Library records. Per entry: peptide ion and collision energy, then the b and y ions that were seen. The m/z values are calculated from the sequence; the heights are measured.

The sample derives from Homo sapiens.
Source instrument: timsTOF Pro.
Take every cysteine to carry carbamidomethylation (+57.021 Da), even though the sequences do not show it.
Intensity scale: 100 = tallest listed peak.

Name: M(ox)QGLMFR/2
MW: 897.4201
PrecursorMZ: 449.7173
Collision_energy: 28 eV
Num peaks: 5
322.187 90 y2
453.228 59 y3
566.312 100 y4
623.333 97 y5
751.392 64 y6

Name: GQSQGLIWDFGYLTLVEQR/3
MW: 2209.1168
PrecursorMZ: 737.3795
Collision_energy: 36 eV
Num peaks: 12
373.214 60 y6++
432.220 100 y3
531.289 65 y4
571.283 97 b6
644.373 47 y5
684.367 34 b7
745.420 5 y6
763.886 72 y12++
858.504 82 y7
1021.568 47 y8
1078.589 35 y9
1352.627 14 b12

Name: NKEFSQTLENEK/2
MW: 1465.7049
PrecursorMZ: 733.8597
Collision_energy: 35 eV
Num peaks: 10
390.198 54 y3
519.241 90 y4
519.256 95 b4
632.325 100 y5
733.373 95 y6
734.347 54 b6
948.463 63 y8
948.479 61 b8
1095.532 41 y9
1224.574 63 y10

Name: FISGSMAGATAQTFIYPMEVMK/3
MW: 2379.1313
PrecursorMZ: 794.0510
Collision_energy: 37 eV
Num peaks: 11
506.264 49 y4
637.305 77 y5
694.323 34 b7
734.358 100 y6
822.381 39 b9
897.421 90 y7
923.429 29 b10
1010.505 35 y8
1122.525 18 b12
1157.573 57 y9
1258.621 20 y10

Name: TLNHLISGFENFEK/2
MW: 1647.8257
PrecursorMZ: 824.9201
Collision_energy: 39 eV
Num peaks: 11
276.155 40 y2
329.182 20 b3
466.241 47 b4
537.267 46 y4
579.325 100 b5
666.309 51 y5
692.409 37 b6
779.441 5 b7
870.399 51 y7
957.431 54 y8
1070.515 49 y9

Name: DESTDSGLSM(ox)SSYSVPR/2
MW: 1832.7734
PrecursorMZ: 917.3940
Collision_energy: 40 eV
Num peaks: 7
371.240 100 y3
458.272 86 y4
805.321 88 b8
1029.467 40 y9
1142.551 64 y10
1199.573 48 y11
1286.604 76 y12

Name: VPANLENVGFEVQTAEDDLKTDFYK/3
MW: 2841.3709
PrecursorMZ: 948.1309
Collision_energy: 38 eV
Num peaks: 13
310.176 75 y2
457.245 100 y3
572.271 35 y4
572.780 91 y9++
624.335 87 b6
837.446 23 b8
1003.473 95 y17++
1029.525 50 y8
1170.579 25 b11
1174.550 87 y20++
1269.647 9 b12
1273.595 79 y10
1288.114 78 y22++

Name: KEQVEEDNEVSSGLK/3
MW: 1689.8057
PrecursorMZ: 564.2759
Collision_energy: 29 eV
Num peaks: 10
386.203 100 b3
491.282 64 y5
590.351 82 y6
614.314 57 b5
719.393 34 y7
743.357 69 b6
858.384 59 b7
948.463 70 y9
972.427 63 b8
1101.469 29 b9

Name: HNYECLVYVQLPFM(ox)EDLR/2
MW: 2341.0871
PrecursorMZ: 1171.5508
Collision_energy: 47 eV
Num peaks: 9
288.203 100 y2
544.215 58 b4
916.398 92 b7
923.429 67 y7
1036.513 27 y8
1079.462 84 b8
1164.572 71 y9
1306.589 53 b10
1426.703 67 y11

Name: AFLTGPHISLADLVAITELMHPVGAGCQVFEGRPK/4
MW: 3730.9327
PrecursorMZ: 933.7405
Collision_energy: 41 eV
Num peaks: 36
457.288 43 y4
586.331 31 y5
587.319 18 b6
589.293 86 y10++
612.325 79 b12++
668.867 62 b13++
718.401 100 b14++
724.378 43 b7
733.399 72 y6
751.383 65 y14++
753.919 73 b15++
810.461 34 b16++
819.912 54 y15++
832.468 64 y7
837.462 81 b8
885.432 52 y16++
941.974 48 y17++
1006.496 74 y18++
1037.578 36 b10
1047.569 52 b20++
1057.020 29 y19++
1113.562 47 y20++
1116.098 26 b21++
1120.557 12 y9
1149.080 64 y21++
1177.578 58 y10
1198.614 78 y22++
1214.159 35 b23++
1223.642 48 b12
1255.156 51 y23++
1306.699 40 b26++
1336.726 34 b13
1450.744 58 b28++
1501.758 34 y14
1504.788 17 y28++
1638.817 16 y15

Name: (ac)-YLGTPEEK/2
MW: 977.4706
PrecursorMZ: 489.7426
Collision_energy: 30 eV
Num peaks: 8
276.155 97 y2
376.187 81 b3
405.198 81 y3
477.234 78 b4
502.251 99 y4
574.287 85 b5
603.298 100 y5
703.330 7 b6

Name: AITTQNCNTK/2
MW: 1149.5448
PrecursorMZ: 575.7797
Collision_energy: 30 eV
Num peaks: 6
387.224 84 b4
515.282 52 b5
636.277 77 y5
764.336 49 y6
865.383 98 y7
966.431 100 y8